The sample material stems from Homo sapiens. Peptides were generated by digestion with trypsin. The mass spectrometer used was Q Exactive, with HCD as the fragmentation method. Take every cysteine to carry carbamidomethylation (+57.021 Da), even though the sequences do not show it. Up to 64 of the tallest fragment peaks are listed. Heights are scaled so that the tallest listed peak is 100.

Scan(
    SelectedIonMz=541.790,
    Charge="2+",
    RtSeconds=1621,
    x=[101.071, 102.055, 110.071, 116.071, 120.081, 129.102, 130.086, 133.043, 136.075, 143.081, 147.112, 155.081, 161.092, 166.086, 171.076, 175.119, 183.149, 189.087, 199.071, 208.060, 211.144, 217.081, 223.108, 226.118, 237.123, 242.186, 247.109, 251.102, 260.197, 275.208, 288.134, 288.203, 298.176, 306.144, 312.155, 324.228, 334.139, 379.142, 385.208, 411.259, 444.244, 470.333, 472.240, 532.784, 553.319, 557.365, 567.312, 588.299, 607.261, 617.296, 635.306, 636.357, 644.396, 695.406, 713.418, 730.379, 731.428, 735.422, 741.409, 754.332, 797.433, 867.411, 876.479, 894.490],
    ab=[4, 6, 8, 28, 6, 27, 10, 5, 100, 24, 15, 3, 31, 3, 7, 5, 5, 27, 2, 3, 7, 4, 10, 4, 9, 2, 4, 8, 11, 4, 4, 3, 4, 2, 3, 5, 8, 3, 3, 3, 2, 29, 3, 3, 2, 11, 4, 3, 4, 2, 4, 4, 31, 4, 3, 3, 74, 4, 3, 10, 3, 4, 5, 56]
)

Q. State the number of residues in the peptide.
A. It has 10 residues.

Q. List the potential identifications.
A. STYSSSPLLK, probability 99%

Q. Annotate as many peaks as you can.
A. 147.11 [y1 +K], 260.20 [y2 +L], 470.33 [y4 +PL], 557.37 [y5 +S], 644.40 [y6 +S], 731.43 [y7 +S], 894.49 [y8 +Y], 189.09 [b2 +ST], 129.10 [y1-18], 130.09 [y1-17], 242.19 [y2-18], 713.42 [y7-18], 876.48 [y8-18], 171.08 [b2-18], 334.14 [b3-18], 161.09 [a2], 532.78 [precursor-18^2], 183.15 [int PL-28], 211.14 [int PL], 223.11 [int YS-28], 251.10 [int YS], 298.18 [int SPL], 324.23 [int PLL], 385.21 [int SSPL], 411.26 [int SPLL], 136.08 [imm(Y)]

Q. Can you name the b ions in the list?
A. b2.

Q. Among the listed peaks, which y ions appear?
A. y1, y2, y4, y5, y6, y7 and y8.